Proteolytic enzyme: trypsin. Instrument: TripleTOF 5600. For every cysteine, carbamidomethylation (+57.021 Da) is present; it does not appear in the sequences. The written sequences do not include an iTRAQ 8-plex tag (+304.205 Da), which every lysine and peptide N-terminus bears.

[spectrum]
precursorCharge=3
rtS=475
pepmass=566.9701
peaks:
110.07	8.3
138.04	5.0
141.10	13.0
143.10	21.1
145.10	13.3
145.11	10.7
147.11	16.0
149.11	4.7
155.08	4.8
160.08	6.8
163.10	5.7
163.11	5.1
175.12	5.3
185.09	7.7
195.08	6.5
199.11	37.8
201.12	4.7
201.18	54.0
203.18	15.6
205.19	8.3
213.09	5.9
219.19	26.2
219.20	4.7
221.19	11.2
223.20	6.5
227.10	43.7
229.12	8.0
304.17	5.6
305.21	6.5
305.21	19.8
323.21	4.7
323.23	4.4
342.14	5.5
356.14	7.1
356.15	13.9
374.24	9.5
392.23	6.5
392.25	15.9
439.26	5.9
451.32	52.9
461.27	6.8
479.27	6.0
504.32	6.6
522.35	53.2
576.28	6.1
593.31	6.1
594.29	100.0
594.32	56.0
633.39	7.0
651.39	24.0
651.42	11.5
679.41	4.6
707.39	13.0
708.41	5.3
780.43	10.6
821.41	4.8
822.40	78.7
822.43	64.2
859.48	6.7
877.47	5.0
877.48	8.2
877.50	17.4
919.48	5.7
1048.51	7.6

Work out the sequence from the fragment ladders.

Charge 3+ and m/z 566.9701 put the neutral mass of the precursor at 1697.888 Da.

We read the y series from the C-terminus, starting from water plus a proton (19.018):
y1 451.32: +432.30 = K(+304.21)
y2 522.35: +71.03 = A
y3 651.39: +129.04 = E
y4 780.43: +129.04 = E
y5 877.50: +97.07 = P
Last y ion to whole peptide (MH+): 821.40 = a gap that this step does not resolve

b series (read from the N-terminus; start 1.007, a proton):
b1 392.25: +391.24 = S with the terminal +304.21
b3 594.29: +202.04 = possibly D + S
b4 707.39: +113.10 = L/I
b5 822.40: +115.01 = D
b7 1048.51: +226.11 = possibly E + P
What remains between the final b ion and the whole peptide (MH+, less water)? 632.38 = a gap that this step does not resolve

From these steps alone: S{202.04}LDPEEAK. Leu and Ile weigh the same, so both are written L.

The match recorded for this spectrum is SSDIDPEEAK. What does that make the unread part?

SD accounts for the 202.04 gap (calc. 202.059).
Peptide mass: 1697.893 Da (calculated).

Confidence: very high
Fragment annotation:
  451.32 y1
  522.35 y2
  651.39 y3
  780.43 y4
  877.50 y5
  439.26 y5^2
  392.25 b1
  594.29 b3
  707.39 b4
  822.40 b5
  919.48 b6
  1048.51 b7
  633.39 y3-H2O
  859.48 y5-H2O
  461.27 b2-H2O
  576.28 b3-H2O